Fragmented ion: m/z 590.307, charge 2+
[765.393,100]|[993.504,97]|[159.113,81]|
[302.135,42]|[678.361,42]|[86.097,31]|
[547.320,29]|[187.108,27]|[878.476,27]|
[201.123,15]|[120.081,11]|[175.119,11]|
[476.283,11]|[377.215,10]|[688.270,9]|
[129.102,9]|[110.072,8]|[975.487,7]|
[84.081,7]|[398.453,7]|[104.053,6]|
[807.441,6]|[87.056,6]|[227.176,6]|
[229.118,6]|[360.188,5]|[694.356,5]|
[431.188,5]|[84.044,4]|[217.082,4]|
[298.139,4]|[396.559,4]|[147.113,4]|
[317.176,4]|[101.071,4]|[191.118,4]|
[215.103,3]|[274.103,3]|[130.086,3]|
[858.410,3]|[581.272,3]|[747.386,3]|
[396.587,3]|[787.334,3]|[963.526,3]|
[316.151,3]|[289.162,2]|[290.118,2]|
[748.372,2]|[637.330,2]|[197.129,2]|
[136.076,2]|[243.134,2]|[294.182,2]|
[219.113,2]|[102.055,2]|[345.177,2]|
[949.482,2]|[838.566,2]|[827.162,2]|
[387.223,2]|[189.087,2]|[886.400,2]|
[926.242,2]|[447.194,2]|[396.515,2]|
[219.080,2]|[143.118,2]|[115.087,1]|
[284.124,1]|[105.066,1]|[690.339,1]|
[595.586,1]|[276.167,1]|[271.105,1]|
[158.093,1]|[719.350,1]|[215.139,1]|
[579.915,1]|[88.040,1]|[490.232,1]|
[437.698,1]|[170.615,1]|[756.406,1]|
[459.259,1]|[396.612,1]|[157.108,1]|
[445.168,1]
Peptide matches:
#1 SVDLSMAVTTR (prob. 0.99)
Molecular formula: C48H86N14O18S
Monoisotopic mass: 1178.5965 Da
Share of listed intensity explained: 77%
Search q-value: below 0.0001
Source protein: Dihydrolipoamide acetyltransferase component of pyruvate dehydrogenase complex (A0A3Q0KH03)
Neutral mass: 1178.599 Da
Stretches of unproven order: S1-V2
Identified fragments:
| m/z | ion |
|---|---|
| 175.119 | y(1) |
| 276.167 | y(2) |
| 377.215 | y(3) |
| 476.283 | y(4) |
| 547.320 | y(5) |
| 678.361 | y(6) |
| 765.393 | y(7) |
| 878.476 | y(8) |
| 993.504 | y(9) |
| 187.108 | b(2) |
| 302.135 | b(3) |
| 157.108 | y(1)-H2O |
| 158.093 | y(1)-NH3 |
| 360.188 | y(3)-NH3 |
| 459.259 | y(4)-NH3 |
| 747.386 | y(7)-H2O |
| 748.372 | y(7)-NH3 |
| 975.487 | y(9)-H2O |
| 284.124 | b(3)-H2O |
| 159.113 | a(2) |
| 201.123 | int(LS) |
| 215.103 | int(VD) |
| 219.080 | int(SM) |
| 229.118 | int(DL) |
| 290.118 | int(SMA) |
| 298.139 | int(DLS-H2O) |
| 316.151 | int(DLS) |
| 447.194 | int(DLSM) |
| 86.097 | immonium L/I |
| 88.040 | immonium D |
| 104.053 | immonium M |

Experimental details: Organism: Schistosoma mansoni. Recorded for this sample: material: esophageal fragment; time: adult, 45 days after mouse infection. The digesting enzyme was trypsin.